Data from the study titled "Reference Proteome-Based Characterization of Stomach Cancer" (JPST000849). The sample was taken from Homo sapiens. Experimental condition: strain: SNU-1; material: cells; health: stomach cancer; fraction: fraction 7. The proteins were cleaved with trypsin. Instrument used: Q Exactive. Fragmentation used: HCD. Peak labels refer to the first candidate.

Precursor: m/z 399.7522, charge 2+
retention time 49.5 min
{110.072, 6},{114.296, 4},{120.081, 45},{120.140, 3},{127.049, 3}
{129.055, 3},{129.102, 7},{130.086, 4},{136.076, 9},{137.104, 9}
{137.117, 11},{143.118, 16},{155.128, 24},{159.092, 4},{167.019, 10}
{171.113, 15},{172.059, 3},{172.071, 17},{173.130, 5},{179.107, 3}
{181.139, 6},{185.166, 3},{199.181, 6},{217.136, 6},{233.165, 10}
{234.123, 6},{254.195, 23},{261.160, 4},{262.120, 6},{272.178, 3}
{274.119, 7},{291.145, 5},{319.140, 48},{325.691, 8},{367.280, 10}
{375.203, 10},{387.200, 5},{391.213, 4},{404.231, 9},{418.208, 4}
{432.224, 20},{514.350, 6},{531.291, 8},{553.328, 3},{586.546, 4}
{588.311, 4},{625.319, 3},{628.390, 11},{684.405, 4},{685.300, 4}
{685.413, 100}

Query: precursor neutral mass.
797.490 Da. Working: subtract the proton mass 1.00728 from the m/z, then multiply by 2.

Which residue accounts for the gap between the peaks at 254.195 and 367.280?
Gap of 113.085 observed, consistent with residue mass 113.084 for leucine or isoleucine (L/I).

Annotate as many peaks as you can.
immonium F: 120.081
y1-H2O: 137.117
a2: 143.118
y1: 155.128
b2: 171.113
int GN: 172.071
int FI-CO: 233.165
int NF-CO: 234.123
y2: 254.195
int FI: 261.160
int NF: 262.120
int GNF: 319.140
y3: 367.280
int NFI: 375.203
a4: 404.231
b4: 432.224
y4: 514.350
y5: 628.390
y6: 685.413

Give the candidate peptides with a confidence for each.
IGNFIVK[+8.0142], probability 0.99

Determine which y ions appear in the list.
y1, y2, y3, y4, y5 and y6.

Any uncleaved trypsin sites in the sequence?
No, none.

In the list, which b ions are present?
b2 and b4.

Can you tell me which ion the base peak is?
m/z: 685.413 | Ion: y6 | Description: the last 6 residues (GNFIVK), charge 1+